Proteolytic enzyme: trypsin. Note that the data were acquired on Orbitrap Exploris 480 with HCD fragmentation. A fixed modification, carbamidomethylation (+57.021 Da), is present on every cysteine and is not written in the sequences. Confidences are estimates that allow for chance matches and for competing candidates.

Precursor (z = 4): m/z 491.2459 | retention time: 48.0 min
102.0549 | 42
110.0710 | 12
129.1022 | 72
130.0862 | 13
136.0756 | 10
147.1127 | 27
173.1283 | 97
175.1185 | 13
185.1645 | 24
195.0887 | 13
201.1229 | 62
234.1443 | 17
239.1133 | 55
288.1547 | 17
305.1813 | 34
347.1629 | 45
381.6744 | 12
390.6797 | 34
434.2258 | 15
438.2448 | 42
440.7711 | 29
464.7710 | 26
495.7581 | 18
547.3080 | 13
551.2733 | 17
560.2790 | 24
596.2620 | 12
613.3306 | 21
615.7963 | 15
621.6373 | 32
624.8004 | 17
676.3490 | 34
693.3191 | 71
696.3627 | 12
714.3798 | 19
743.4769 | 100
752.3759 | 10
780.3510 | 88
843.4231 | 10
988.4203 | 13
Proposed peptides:
#1 VLRDETEEDAKEIEASK	firm
Modifications: none; Elemental formula: C81H136N22O34; Theoretical neutral mass: 1960.9589 Da; Share of listed intensity explained: 43%; Bond coverage: 12 of 16; Order not shown by the fragments: L2-E5, A10-K11
Fragment annotation: 129.1022: y1-H2O; 438.2448: y8++; 102.0549: imm. E; 676.3490: y6; 305.1813: y3; 621.6373: y16+++; 147.1127: y1; 185.1645: a2; 560.2790: y10++; 613.3306: b5; 714.3798: b6; 495.7581: y9++; 234.1443: y2; 624.8004: y11++; 551.2733: y10-H2O++; 288.1547: y3-NH3; 434.2258: y4; 615.7963: y11-H2O++; 130.0862: y1-NH3; 547.3080: y5; 696.3627: b6-H2O; 843.4231: b7